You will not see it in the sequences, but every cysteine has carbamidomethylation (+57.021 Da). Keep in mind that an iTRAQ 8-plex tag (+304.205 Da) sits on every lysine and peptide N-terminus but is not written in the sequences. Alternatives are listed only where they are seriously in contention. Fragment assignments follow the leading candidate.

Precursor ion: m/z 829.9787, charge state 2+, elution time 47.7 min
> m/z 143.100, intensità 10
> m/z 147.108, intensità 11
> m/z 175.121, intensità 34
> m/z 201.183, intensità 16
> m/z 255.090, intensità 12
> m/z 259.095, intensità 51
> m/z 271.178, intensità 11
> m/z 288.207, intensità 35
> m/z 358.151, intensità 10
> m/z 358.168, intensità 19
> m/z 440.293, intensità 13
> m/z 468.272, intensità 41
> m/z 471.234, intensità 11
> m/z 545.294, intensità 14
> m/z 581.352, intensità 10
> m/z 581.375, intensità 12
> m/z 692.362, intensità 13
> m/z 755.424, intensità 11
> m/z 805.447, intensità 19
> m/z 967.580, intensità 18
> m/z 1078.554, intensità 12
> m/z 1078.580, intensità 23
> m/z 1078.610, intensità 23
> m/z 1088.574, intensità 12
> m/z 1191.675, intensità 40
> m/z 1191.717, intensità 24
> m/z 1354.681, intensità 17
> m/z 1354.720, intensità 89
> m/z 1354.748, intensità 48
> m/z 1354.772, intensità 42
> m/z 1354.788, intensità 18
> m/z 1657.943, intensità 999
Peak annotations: 175.121 y1, 288.207 y2, 545.294 y4, 692.362 y5, 805.447 y6, 1078.580 y9, 1191.675 y10, 468.272 b1, 581.352 b2, 755.424 b4, 967.580 b6, 271.178 y2-NH3, 1354.720 b9-NH3
Assignment: YLSSVLFQELR
Estimated probability: 0.99
Could also be: none in contention
Calculated mass: 1657.9346 Da
Matched intensity: 21%
Backbone bonds with an ion: 8 of 10
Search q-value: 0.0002

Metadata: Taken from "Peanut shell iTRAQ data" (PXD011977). Species: Arachis hypogaea. Recorded for this sample: run type: fraction series; material: shell; extract: high-pH reversed-phase peptide fraction; itraq channels: mixed treatment conditions. Digestion was done with trypsin. Which instrument? TripleTOF 5600.